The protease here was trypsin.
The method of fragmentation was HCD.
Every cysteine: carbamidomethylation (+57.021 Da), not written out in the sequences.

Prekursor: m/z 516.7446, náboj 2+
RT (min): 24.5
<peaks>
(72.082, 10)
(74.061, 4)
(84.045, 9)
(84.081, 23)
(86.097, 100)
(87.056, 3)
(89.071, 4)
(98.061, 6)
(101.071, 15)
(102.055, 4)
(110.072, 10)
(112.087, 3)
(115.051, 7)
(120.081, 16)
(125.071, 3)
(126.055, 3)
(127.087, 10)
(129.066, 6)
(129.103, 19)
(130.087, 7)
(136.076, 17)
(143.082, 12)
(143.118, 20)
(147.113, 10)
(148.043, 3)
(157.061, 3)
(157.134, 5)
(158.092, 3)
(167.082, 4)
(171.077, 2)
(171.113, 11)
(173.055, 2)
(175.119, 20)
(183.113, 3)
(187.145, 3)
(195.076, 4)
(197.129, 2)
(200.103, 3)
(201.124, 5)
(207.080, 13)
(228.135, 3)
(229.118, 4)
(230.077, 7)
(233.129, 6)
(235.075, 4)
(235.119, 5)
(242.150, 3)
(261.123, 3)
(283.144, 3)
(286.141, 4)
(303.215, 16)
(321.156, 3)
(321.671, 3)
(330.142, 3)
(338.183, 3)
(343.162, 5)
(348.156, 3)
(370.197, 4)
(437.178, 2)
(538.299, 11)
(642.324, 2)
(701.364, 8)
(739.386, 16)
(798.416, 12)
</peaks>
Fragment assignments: 86.097 = immonium L/I; 112.087 = immonium R-NH3; 136.076 = immonium Y; 158.092 = y_1-NH3; 171.077 = b_2-CH4SO; 175.119 = y_1; 207.080 = a_2; 235.075 = b_2; 321.156 = y_2-NH3; 338.183 = y_2; 348.156 = internal SPY; 538.299 = y_4; 701.364 = y_5; 798.416 = y_6
Interpretation: M[Oxidation]SPYSLYR
Confidence: confident
Close rivals: none found
PTMs: oxidation on M1; Chemical formula: C46H69N11O14S; Precursor mass error: +0.0 ppm; Matched intensity: 37%; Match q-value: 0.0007; Measured neutral mass: 1031.475 Da; Order taken from the database: M1-S2, S5-L6